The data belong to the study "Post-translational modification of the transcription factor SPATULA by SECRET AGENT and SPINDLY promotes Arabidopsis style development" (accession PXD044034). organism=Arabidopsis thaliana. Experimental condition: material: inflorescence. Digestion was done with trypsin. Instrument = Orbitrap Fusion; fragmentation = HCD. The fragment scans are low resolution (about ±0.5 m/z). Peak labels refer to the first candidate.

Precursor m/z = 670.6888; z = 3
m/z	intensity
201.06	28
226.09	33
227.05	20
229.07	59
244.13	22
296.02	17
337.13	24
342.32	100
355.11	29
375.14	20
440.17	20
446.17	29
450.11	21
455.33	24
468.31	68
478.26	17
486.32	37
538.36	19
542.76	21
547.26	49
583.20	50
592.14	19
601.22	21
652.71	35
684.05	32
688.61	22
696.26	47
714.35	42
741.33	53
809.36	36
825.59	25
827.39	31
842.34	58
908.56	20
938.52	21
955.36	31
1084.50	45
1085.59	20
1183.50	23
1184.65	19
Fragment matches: 842.34 -> y8 | 741.33 -> y7 | 583.20 -> b5-18 or y11-18(2+) | 547.26 -> y5 | 696.26 -> b6-18 | 1084.50 -> y10 | 714.35 -> b6 | 486.32 -> b4 | 809.36 -> b7-18 or b15-18(2+) | 955.36 -> y9 | 827.39 -> b7 | 446.17 -> y4 | 355.11 -> b3-18 | 1183.50 -> y11 | 244.13 -> y2-17 or b4(2+) | 601.22 -> b5 | 542.76 -> y10(2+) | 1085.59 -> y10 iso1 | 375.14 -> y3 | 592.14 -> y11(2+) | 1184.65 -> y11 iso1 | 478.26 -> y9(2+)
Proposed peptide: EDKIDILVELTGHTANNK
ID confidence: 99%
Elemental formula: C86H144N24O31 | Theoretical neutral mass: 2009.0429 Da | Mass error: +0.8 ppm | Explained intensity: 55% | Bonds covered: 11 of 17 | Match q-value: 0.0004 | Precursor neutral mass: 2009.045 Da | Residues whose order the peaks leave open: E1-I4, G12-H13, N16-K18